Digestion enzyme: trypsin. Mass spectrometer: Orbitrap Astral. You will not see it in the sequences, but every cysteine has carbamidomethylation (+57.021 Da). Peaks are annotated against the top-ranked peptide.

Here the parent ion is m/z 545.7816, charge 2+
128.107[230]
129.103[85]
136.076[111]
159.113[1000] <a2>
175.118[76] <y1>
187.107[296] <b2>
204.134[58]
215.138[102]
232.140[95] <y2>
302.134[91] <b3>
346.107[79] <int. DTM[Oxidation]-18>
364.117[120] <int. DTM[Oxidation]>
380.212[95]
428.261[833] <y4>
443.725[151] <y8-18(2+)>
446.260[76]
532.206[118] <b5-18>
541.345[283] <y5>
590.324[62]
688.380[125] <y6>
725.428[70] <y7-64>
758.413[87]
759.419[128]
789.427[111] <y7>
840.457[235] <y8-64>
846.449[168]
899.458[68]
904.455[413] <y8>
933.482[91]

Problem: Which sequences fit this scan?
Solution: SVDTM[Oxidation]IPVGR, probability 0.99

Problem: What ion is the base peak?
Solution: m/z 159.113 represents a2, namely the first 2 residues (SV), charge 1+, minus CO.

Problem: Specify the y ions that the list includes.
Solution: y1, y2, y4, y5, y6, y7 and y8.